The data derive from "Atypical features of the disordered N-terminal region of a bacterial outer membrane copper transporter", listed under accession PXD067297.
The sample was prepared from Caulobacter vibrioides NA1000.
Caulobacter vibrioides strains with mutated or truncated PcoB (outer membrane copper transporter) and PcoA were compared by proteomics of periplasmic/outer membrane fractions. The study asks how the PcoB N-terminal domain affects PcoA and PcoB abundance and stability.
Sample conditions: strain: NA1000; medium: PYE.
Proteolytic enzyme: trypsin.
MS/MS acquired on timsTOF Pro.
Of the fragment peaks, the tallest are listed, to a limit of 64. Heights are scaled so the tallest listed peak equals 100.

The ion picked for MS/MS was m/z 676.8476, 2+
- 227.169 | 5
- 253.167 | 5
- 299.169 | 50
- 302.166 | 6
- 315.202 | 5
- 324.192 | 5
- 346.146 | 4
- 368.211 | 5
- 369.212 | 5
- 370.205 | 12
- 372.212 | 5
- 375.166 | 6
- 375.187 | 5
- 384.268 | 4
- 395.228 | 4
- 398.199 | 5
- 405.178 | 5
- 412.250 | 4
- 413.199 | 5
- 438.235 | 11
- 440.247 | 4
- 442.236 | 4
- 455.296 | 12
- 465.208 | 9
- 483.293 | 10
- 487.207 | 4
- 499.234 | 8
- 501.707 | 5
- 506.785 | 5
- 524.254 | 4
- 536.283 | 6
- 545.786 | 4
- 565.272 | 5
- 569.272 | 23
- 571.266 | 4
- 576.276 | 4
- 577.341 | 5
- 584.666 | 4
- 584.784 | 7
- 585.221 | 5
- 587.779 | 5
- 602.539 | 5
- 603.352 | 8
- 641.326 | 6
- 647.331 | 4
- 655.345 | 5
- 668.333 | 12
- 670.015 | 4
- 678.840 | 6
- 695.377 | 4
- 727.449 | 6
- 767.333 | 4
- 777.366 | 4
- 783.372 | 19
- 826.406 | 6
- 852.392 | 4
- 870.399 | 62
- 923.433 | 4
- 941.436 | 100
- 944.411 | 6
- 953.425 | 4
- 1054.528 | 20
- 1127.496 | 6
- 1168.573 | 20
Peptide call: AINLASDVMAYGK [99%]
Modified residues: none
Chemical formula: C59H97N15O19S
Mass error: +0.0 ppm
Explained intensity: 61%
Taxon: Caulobacter vibrioides
Residues whose order the peaks leave open: A10-K13
Peaks accounted for: b3 at 299.169 | b4-NH3 at 395.228 | b4 at 412.250 | y4 at 438.235 | a5 at 455.296 | b5 at 483.293 | y5 at 569.272 | y11-NH3^2+ at 576.276 | y11^2+ at 584.784 | y12^2+ at 641.326 | y6 at 668.333 | y7 at 783.372 | y8-H2O at 852.392 | y8 at 870.399 | y9-H2O at 923.433 | y9 at 941.436 | y10 at 1054.528 | y11 at 1168.573